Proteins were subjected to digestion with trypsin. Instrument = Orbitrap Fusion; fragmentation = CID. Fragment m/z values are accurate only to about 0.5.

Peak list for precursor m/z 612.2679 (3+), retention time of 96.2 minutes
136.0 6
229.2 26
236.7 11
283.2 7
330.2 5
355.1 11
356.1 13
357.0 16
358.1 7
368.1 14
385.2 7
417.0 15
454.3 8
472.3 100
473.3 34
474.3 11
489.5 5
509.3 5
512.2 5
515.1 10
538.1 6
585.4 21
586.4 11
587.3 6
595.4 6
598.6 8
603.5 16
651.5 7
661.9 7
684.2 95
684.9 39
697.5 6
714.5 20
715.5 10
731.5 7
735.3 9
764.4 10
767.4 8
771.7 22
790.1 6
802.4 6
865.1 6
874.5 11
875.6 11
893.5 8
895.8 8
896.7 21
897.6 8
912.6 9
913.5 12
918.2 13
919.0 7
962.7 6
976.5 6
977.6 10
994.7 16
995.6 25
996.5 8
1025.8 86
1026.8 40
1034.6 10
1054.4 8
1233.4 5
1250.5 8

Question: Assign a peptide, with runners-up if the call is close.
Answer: GYFFNGDC(cam)C(cam)ELPTVR, 0.99

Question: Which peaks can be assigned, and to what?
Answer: 472.3 -> y4, 236.7 -> y4(2+), 585.4 -> y5, 714.5 -> y6, 874.5 -> y7, 1034.6 -> y8, 368.1 -> b3, 1250.5 -> b10, 454.3 -> y4-18, 697.5 -> y6-17, 1233.4 -> b10-17, 136.0 -> immonium Y, 473.3 -> y4+i, 586.4 -> y5+i, 715.5 -> y6+i

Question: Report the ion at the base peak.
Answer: The ion at m/z 472.3 is y4, corresponding to the last 4 residues (PTVR), charge 1+.

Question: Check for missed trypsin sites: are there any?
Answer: No missed sites.

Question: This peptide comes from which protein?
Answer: Isoform 3 of Ligand-dependent corepressor (LCOR, Q96JN0-3), residues 503 to 517.